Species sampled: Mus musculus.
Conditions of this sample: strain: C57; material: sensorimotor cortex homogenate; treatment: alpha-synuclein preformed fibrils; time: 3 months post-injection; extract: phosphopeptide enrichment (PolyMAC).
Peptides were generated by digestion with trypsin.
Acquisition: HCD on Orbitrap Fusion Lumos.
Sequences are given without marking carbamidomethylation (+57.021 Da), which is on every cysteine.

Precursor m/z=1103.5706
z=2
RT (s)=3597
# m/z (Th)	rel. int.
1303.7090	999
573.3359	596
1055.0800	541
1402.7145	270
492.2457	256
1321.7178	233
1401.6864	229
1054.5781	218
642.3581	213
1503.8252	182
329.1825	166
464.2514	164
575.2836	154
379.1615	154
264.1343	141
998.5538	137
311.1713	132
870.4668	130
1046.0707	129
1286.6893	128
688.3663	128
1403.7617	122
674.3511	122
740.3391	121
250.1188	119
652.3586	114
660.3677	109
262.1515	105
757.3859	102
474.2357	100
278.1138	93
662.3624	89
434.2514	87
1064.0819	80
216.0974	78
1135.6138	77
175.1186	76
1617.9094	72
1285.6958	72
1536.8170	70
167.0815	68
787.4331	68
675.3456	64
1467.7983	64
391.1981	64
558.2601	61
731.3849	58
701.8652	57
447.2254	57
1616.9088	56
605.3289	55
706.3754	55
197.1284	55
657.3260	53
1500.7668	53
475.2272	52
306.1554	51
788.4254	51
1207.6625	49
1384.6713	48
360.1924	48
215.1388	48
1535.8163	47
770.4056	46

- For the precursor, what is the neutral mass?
  2205.127 Da, from (m/z − 1.00728) × 2.

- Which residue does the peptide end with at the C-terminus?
  Residue: arginine (R).

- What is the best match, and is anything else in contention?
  {"ITNYLTVPAHKLDS[Phospho]PTLSR": "confident"}

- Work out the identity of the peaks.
  175.12 is y1 | 197.13 is b2-H2O | 215.14 is b2 | 216.10 is internal-TN | 250.12 is internal-NY-CO | 262.15 is y2 | 278.11 is internal-NY | 306.16 is internal-PAH | 311.17 is b3-H2O | 329.18 is b3 | 379.16 is internal-TNY | 391.20 is internal-NYL | 434.25 is internal-PAHK | 464.25 is a4 | 474.24 is b4-H2O | 492.25 is b4 | 573.34 is y5 | 605.33 is b5 | 642.36 is y6-H3PO4 | 652.36 is y12-H3PO4^2 | 662.36 is internal-PAHKLD | 688.37 is b6-H2O | 706.38 is b6 | 740.34 is y6 | 757.39 is y7-H3PO4 | 787.43 is b7-H2O | 788.43 is b7-NH3 | 870.47 is y8-H3PO4 | 998.55 is y9-H3PO4 | 1054.58 is parent-H3PO4^2 | 1055.08 is parent-H3PO4^2 iso1 | 1135.61 is y10-H3PO4 | 1303.71 is y12-H3PO4 | 1384.67 is y12-NH3 | 1401.69 is y12 | 1500.77 is y13 | 1503.83 is y14-H3PO4 | 1535.82 is b14-H3PO4 | 1536.82 is b14-H3PO4 iso1 | 1616.91 is y15-H3PO4 | 1617.91 is y15-H3PO4 iso1

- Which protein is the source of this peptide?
  Sodium/hydrogen exchanger 1 (Slc9a1, Q61165), residues 684 to 702.

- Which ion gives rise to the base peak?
  m/z 1303.7090 is assigned as y12-H3PO4, that is, the last 12 residues (PAHKLDSPTLSR), charge 1+ after loss of phosphoric acid.